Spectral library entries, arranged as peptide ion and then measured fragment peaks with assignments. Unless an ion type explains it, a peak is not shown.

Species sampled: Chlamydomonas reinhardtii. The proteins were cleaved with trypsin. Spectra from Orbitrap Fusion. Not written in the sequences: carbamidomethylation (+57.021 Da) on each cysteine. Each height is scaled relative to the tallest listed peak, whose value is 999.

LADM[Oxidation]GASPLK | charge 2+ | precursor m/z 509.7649
84.0813 82 immonium K-17
86.0968 999 immonium L/I
129.1020 101 y1-18
147.1126 282 y1
157.1332 264 a2
185.1276 111 b2
357.2495 70 y3
444.2771 67 y4
572.3400 102 y6
770.3979 77 y8-64
Reliability: near certain, 99%

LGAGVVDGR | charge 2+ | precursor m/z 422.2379
72.0816 121 immonium V
86.0970 999 immonium L/I
143.1184 69 a2
171.1131 410 b2
232.1411 627 y2
242.1492 64 b3
347.1691 75 y3
446.2354 307 y4
602.3265 316 y6
730.3822 259 y8
Reliability: near certain, 99%

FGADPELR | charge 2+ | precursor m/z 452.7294
70.0656 37 immonium P
84.0446 60 immonium E-18
86.0968 999 immonium L/I
88.0396 23 immonium D
101.0711 36 int. GA-28
102.0551 36 immonium E
120.0808 767 immonium F
129.0660 22 int. GA
175.1184 105 y1
177.1018 75 a2
205.0969 168 b2
276.1373 25 b3
288.2017 127 y2
497.2711 27 y4-17
514.2972 459 y4
629.3223 23 y5
700.3631 32 y6
757.3853 131 y7
Reliability: near certain, 99%